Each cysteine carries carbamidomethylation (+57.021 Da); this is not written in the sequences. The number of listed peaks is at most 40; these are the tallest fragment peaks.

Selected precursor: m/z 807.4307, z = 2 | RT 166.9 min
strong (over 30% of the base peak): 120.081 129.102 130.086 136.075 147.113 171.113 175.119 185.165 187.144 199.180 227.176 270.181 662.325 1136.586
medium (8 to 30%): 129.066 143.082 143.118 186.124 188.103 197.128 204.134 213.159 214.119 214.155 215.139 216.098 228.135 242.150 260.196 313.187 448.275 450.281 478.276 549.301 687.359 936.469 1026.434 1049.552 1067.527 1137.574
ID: VIGAHSLEEMVSTLK, probability 99%
Mods: none
Calculated mass: 1612.8494 Da
Bond coverage: 9 of 14
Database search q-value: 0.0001
Stretches of unproven order: V1-I2, A4-H5, L7-E9, S12-T13
Peak assignments:
a2	185.165
y1-H2O	129.102
y1	147.113
y10	1136.586
y1-NH3	130.086
b3	270.181
internal IGA	242.150
b5	478.276
y9	1049.552
b9	936.469
b2	213.159
y4	448.275
y2	260.196
b10	1067.527
a5	450.281

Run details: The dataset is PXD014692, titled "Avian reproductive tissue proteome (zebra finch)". Biological source: Taeniopygia guttata. Conditions of this sample: run type: fraction series; extract: RIPA buffer protein extract, SDS-PAGE in-gel tryptic digest. Digestion protease: trypsin. Which instrument and fragmentation? Q Exactive and HCD.